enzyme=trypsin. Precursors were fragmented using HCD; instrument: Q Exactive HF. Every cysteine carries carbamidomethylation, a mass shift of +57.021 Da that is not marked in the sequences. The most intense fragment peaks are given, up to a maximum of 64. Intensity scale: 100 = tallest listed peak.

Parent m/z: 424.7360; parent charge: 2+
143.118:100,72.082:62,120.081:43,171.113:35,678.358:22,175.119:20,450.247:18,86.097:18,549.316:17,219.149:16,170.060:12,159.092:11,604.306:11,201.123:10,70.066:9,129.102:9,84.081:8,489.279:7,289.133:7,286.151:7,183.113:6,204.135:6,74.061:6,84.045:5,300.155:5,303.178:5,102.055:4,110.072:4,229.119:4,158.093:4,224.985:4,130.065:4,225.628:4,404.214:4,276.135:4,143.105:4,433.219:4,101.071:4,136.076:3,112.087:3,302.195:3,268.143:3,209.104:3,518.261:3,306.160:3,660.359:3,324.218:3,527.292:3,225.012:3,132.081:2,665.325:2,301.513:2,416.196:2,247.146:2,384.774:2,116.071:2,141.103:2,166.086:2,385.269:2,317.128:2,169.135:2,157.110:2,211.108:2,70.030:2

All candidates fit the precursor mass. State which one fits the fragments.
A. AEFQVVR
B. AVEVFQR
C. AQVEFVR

Chosen: B (AVEVFQR). Number of matched b and y ions: 1 for A, 7 for B and 1 for C.

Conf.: confident
Matched peaks:
| m/z | ion |
|---|---|
| 175.12 | y1 +R |
| 303.18 | y2 +Q |
| 450.25 | y3 +F |
| 549.32 | y4 +V |
| 678.36 | y5 +E |
| 171.11 | b2 +AV |
| 300.16 | b3 +E |
| 157.11 | y1-H2O |
| 158.09 | y1-NH3 |
| 286.15 | y2-NH3 |
| 433.22 | y3-NH3 |
| 143.12 | a2 |
| 201.12 | internal-VE-CO |
| 211.11 | internal-VE-H2O |
| 219.15 | internal-VF-CO |
| 229.12 | internal-VE |
| 247.15 | internal-VF |
| 276.14 | internal-FQ |
| 72.08 | imm. V |
| 84.05 | imm. E-H2O |
| 101.07 | imm. Q |
| 102.06 | imm. E |
| 112.09 | imm. R-NH3 |
| 120.08 | imm. F |